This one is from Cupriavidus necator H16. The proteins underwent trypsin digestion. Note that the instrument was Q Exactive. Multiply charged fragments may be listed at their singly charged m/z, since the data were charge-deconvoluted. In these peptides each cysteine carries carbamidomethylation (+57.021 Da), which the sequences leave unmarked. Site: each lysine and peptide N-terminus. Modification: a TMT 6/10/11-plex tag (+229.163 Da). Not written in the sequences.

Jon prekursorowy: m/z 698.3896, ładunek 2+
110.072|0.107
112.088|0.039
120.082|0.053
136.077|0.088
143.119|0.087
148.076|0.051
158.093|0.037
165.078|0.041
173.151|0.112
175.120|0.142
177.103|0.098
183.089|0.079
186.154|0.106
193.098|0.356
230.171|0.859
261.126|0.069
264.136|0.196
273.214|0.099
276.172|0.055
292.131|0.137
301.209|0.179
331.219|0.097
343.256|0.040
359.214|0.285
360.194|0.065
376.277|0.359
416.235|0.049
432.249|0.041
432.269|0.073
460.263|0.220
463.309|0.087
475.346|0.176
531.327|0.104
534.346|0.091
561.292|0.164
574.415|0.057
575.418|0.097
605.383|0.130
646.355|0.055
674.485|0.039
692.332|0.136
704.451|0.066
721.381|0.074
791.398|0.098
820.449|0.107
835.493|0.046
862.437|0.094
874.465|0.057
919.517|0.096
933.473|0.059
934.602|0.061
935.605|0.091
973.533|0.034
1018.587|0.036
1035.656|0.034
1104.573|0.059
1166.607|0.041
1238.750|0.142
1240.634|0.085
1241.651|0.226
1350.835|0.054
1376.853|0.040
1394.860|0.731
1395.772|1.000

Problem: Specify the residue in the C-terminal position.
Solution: The residue is lysine (K).

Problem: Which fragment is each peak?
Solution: intact tag at 230.171, a1 at 273.214, b1 at 301.209, y1 at 376.277, b2 at 432.249, y2 at 463.309, y3 at 534.346, b3 at 561.292, y4 at 605.383, b4 at 692.332, y5 at 704.451, b5 at 791.398, y6 at 835.493, b6 at 862.437, b7 at 933.473, precursor at 1395.772

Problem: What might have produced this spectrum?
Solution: AMEMVAASK 99%

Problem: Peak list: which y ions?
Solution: y1, y2, y3, y4, y5 and y6.